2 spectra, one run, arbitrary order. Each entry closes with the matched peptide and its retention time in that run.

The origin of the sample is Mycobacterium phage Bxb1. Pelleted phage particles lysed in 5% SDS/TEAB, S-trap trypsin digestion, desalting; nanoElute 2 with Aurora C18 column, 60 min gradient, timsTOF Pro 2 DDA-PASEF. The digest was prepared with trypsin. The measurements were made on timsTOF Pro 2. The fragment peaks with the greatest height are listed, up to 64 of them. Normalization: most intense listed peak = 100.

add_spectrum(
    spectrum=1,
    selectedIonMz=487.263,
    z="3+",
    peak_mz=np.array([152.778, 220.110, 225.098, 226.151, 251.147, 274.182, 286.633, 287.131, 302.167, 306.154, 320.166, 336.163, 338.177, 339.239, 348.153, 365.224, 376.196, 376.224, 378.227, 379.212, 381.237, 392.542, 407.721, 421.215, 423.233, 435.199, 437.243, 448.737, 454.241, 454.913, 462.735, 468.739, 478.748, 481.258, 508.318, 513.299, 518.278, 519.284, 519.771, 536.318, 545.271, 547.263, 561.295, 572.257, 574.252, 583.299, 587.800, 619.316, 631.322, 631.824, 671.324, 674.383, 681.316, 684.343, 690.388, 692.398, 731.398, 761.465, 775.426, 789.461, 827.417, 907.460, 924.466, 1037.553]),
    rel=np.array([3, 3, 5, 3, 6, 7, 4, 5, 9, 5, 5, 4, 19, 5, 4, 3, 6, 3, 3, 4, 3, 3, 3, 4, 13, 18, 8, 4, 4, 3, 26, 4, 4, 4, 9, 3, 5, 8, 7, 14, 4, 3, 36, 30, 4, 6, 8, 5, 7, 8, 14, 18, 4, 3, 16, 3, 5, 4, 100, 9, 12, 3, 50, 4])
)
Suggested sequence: VVSHLPGVVHEMR
P(correct): 0.99
Also possible: none in contention
Annotated peaks: y8+ (924.466), y4+ (572.257), y8++ (462.735), y3+ (435.199), b7+ (690.388), b5+ (536.318), y5+ (671.324), b4+ (423.233), y7+ (827.417), a5+ (508.318), b8+ (789.461), y9++ (519.284), y10++ (587.800), y11++ M+1 (631.824), y11++ (631.322), internal-HL (251.147), y2+ (306.154), internal-SH (225.098), internal-PGVVHE (619.316), prec-H2O+++ (481.258), y4++ (286.633), y9+ (1037.553), y5++ (336.163), y11+++ (421.215), y12+++ (454.241), a8+ (761.465), b10++ (513.299)
RT: 23.3 min

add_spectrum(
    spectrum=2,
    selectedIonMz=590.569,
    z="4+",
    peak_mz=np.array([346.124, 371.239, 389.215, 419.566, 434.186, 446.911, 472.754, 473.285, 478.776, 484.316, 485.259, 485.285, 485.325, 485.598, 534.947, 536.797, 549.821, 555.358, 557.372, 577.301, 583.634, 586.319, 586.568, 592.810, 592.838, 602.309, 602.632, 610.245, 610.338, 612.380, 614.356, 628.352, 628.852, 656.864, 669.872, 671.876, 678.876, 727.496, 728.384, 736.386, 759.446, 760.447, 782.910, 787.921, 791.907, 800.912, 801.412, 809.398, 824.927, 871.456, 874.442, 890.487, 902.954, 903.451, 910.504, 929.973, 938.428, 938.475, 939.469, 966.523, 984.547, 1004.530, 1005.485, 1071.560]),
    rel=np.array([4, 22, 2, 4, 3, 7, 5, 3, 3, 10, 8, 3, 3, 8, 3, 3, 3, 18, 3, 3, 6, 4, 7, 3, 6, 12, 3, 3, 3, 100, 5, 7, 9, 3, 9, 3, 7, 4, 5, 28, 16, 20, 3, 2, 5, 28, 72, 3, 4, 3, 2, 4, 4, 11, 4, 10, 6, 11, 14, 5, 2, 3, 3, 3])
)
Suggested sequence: ASLKREDAISLATDEFGALPVR
P(correct): 0.99
Also possible: none in contention
Annotated peaks: y6+ (612.380), b14++ (736.386), b15++ (800.912), y3+ (371.239), y5+ (555.358), y7+ (759.446), b17+++ (602.309), b18++ (938.475), b18-NH3++ (929.973), y4+ (484.316), b13-H2O++ (669.872), b12++ M+1 (628.852), b12++ (628.352), b13++ (678.876), prec-NH3++++ M+1 (586.568), b11++ (592.838), b9-H2O+ (966.523), b15-H2O++ (791.907), prec-NH3++++ (586.319), b17++ (902.954), internal-TDE (346.124), b10+ (1071.560), b8+ (871.456), internal-FGAL (389.215), b9+ (984.547), b16++ (874.442)
RT: 42.5 min